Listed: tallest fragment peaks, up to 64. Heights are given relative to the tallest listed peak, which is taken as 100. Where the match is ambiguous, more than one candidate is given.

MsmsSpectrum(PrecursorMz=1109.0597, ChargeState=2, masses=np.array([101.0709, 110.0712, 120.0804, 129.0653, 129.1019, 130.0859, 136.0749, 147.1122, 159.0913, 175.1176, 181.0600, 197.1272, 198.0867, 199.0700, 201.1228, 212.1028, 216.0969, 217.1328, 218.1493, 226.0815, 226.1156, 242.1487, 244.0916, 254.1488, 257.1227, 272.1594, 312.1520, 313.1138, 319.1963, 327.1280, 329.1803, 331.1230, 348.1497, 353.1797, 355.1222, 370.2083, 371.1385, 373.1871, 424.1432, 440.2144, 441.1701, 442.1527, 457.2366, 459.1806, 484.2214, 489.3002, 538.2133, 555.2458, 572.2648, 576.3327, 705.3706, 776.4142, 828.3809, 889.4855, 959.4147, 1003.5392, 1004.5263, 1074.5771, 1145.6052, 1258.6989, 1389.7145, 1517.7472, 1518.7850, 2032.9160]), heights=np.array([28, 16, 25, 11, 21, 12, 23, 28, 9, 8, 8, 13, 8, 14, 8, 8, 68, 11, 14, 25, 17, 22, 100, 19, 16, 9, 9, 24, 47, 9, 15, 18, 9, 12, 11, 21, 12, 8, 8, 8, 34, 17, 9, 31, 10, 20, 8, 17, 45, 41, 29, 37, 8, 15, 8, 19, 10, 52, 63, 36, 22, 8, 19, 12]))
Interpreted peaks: 147.1122 is y1, 218.1493 is y2, 319.1963 is y3, 489.3002 is y5, 576.3327 is y6, 705.3706 is y7, 776.4142 is y8, 889.4855 is y9, 1003.5392 is y10, 1074.5771 is y11, 1145.6052 is y12, 1258.6989 is y13, 244.0916 is b2, 331.1230 is b3, 459.1806 is b4, 572.2648 is b5, 828.3809 is b7, 959.4147 is b8, 129.1019 is y1-18, 130.0859 is y1-17, 201.1228 is y2-17, 226.0815 is b2-18, 313.1138 is b3-18, 441.1701 is b4-18, 442.1527 is b4-17, 555.2458 is b5-17, 216.0969 is a2, 242.1487 is internal-QL, 254.1488 is internal-GIT-18, 257.1227 is internal-QQ, 272.1594 is internal-GIT, 329.1803 is internal-SQL, 370.2083 is internal-QLQ, 373.1871 is internal-QML, 457.2366 is internal-SQLQ, 101.0709 is imm(Q)
First choice: NESQLQQMLAANLAESGITAK, probability 0.99
Modified residues: none; Molecular formula: C92H157N27O34S; Calculated mass: 2216.1107 Da; Mass error: -2.6 ppm; Backbone bonds with an ion: 17 of 20; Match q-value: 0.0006; Measured neutral mass: 2216.105 Da; Order not fixed by the main ion series: N1-E2, G17-I18

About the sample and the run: Enzyme used for proteolysis: trypsin. The mass spectrometer was Q Exactive. Peaks come from MaxQuant's processed lists, in which most multiply charged fragments are given as 1+.